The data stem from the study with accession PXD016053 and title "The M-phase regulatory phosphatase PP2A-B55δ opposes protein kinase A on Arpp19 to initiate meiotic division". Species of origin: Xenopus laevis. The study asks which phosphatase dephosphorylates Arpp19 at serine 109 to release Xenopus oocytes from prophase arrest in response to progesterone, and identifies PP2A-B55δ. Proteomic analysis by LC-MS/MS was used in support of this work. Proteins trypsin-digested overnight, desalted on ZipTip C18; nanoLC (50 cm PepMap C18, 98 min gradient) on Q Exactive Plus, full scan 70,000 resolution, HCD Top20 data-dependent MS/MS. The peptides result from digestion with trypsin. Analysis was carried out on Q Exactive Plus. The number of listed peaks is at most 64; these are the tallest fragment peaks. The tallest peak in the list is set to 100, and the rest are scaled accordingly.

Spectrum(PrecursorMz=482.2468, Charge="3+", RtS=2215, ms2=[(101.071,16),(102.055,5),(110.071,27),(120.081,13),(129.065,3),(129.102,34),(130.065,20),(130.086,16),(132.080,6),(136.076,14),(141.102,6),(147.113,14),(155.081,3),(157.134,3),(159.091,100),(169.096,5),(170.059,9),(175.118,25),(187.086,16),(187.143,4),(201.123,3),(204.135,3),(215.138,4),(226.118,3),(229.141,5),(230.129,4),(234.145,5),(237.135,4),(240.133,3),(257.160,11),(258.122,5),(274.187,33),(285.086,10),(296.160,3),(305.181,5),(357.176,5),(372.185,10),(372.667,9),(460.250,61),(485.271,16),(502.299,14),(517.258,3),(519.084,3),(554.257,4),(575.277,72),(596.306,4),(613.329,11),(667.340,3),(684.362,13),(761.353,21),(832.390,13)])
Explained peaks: 159.091 imm. W; 575.277 y5+; 460.250 y4+; 274.187 y2+; 175.118 y1+; 761.353 y6+; 101.071 imm. Q; 485.271 b4+; 684.362 b6+; 120.081 b2-H2O++; 832.390 y7+; 613.329 b5+; 257.160 b2+; 372.185 b3+; 372.667 y6-NH3++; 357.176 int QDI; 258.122 int AW; 102.055 imm. E; 596.306 b5-NH3+; 230.129 int AW-CO; 240.133 b2-NH3+; 667.340 b6-NH3+
Candidate: KQDIQAWDGEVR
Conf.: very likely
Other possibilities: nothing close
PTMs: none
Elemental formula: C62H97N19O21
Precursor mass error: +5.5 ppm
Intensity explained: 65%
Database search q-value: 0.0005
Neutral mass: 1443.719 Da
Stretches of unproven order: K1-Q2, G9-E10